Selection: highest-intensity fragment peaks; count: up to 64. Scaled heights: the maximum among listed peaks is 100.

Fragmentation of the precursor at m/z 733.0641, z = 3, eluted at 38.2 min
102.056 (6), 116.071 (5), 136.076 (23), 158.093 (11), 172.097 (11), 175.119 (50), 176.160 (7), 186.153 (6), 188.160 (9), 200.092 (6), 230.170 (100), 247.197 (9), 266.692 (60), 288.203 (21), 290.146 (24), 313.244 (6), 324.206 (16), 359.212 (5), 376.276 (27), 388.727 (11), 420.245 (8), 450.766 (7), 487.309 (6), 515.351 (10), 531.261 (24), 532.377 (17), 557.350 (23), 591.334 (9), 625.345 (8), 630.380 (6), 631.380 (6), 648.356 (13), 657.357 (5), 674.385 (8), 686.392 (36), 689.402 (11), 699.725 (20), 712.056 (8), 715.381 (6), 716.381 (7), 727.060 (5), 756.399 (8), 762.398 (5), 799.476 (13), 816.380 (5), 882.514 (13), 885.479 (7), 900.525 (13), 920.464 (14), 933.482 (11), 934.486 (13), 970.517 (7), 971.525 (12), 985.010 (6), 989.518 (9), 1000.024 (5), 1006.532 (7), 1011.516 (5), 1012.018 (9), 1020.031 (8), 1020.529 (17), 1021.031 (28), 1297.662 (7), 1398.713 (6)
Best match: [+229.1629]-VK[+100.0160]ELTYQTEEDRK[+229.1629] - strong, 90%
Calculated monoisotopic mass: 2196.1680 Da
Matched intensity: 48%
Residues whose order the peaks leave open: V1-K2, Y6-Q7, T8-E9
Fragment ions:
  102.056 Imm-E
  136.076 Imm-Y
  230.170 tag ion
  266.692 y2(2+)
  324.206 y3(2+)
  376.276 y1
  388.727 y4(2+)
  450.766 b5(2+)
  515.351 y2-17
  532.377 y2
  557.350 b2
  630.380 y3-17
  686.392 b3
  727.060 p-18(3+)
  756.399 y10(2+)
  799.476 b4
  882.514 b5-18
  900.525 b5
  989.518 y6-17
  1006.532 y6
  1297.662 y8
  1398.713 y9

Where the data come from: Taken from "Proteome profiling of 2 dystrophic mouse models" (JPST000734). The sample was obtained from Mus musculus. Sample details: strain: C57BL/6 background; material: tibialis anterior muscle; health: mixed: healthy and Duchenne muscular dystrophy models; time: 80 weeks of age; multiplexed genotypes: wild type, mdx, mdx52 (3 mice each); fraction: IEF fraction 12. Cleavage enzyme: trypsin. The measurements used Q Exactive as the mass spectrometer and HCD for fragmentation.